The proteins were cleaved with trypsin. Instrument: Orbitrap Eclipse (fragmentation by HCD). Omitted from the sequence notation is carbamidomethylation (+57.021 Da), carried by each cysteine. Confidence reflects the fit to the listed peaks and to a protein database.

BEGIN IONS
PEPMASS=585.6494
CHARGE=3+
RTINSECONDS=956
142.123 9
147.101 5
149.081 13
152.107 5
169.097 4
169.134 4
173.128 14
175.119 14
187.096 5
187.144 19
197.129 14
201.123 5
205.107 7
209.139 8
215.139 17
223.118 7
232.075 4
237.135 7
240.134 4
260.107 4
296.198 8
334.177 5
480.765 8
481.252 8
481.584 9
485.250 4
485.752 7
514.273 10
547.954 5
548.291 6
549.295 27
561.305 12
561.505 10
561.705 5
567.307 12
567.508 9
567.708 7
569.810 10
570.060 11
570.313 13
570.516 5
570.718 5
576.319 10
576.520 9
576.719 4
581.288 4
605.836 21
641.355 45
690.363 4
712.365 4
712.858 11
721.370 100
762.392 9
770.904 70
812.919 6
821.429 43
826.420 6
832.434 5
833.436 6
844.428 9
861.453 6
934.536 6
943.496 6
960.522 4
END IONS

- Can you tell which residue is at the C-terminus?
  Arginine, R.

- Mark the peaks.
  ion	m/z
y12++	721.370
y13++	770.904
y11++	641.355
y14++	821.429
y9++	549.295
y10++	605.836
a2	187.144
b2	215.139
internal TV-CO	173.128
b2-H2O	197.129
y1	175.119
y12-NH3++	712.858
y4-NH3	514.273
y12+++ M+1	481.584
y13-NH3++	762.392
y7-NH3	844.428
y12+++	481.252
internal HV-CO	209.139
y8++	480.765
b3-H2O	296.198
internal HV	237.135
y7	861.453
y8-NH3	943.496
y14-NH3++	812.919
y14+++ M+1	548.291
y14+++	547.954
internal TV	201.123
y12-H2O++	712.365
internal CA	232.075
y8	960.522
internal VC	260.107

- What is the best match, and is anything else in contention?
  LTVCALHVTQTARER - confident